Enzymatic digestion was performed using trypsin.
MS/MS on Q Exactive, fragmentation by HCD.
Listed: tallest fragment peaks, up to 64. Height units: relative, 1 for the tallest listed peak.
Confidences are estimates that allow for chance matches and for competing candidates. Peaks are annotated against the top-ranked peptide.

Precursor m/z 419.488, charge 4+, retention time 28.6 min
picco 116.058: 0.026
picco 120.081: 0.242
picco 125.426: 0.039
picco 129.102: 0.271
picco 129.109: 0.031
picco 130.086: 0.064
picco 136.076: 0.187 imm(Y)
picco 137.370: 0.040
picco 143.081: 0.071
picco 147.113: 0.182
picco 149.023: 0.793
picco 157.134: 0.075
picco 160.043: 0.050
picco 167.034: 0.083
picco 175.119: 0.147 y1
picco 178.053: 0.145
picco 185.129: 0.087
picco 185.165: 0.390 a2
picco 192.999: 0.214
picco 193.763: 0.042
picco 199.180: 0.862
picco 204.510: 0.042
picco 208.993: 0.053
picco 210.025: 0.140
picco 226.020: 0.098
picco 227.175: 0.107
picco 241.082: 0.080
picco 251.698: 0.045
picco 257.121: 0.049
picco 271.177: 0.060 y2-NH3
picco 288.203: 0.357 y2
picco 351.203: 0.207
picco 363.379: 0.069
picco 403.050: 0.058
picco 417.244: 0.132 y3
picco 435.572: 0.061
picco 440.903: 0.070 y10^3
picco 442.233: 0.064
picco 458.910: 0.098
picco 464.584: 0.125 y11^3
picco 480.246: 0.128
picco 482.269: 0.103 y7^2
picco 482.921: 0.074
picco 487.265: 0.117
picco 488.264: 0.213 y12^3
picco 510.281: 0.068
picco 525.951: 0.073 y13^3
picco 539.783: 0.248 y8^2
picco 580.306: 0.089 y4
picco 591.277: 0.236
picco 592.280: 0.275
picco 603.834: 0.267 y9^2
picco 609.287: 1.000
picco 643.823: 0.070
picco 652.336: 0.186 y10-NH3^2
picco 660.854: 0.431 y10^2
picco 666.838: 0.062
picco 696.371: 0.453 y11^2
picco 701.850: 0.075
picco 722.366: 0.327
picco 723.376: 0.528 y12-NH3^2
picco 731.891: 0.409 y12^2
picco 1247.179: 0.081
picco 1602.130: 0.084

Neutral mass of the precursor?
Result 1673.923 Da; calc: (m/z − 1.00728) × 4.

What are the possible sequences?
VIAANKDRNLYELR, 99%